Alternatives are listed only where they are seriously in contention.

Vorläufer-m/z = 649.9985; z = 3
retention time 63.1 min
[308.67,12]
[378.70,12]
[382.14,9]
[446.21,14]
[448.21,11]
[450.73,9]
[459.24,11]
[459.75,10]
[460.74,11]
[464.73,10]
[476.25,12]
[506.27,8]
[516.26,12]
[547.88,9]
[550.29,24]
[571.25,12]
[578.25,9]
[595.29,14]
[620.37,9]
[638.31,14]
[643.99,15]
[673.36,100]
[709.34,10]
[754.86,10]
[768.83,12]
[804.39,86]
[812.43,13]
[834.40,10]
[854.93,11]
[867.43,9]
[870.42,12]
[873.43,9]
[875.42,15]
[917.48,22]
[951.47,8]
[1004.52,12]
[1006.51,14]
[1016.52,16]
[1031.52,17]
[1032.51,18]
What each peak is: 673.36 = y5, 804.39 = y6 +M, 917.48 = y7 +L, 459.24 = y7^2, 1004.52 = y8 +S, 1031.52 = b10, 516.26 = b10^2, 638.31 = b12^2 +LM, 450.73 = y7-NH3^2, 812.43 = b8-H2O, 754.86 = b14-NH3^2, 643.99 = parent-H2O^3, 382.14 = internal MYS, 446.21 = internal NSLM, 476.25 = internal KPSY
Best match: AKPSYPVSNSLMYSIYK
Confidence in the match: good, 90%
Modified residues: none; Calculated monoisotopic mass: 1946.9812 Da; Matched intensity: 54%; Protein match: Vacuolar membrane protease (SAMN05444388_10866, A0A1M5RB94); Protein positions: 223-239; Taxon: Flavobacterium johnsoniae; Observed mass: 1946.974 Da; Order taken from the database: A1-N9, Y13-K17

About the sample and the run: Source organism: Flavobacterium johnsoniae. Sample details: medium: CYE medium. The proteins had been digested by trypsin. The experiment used timsTOF Pro as its mass spectrometer.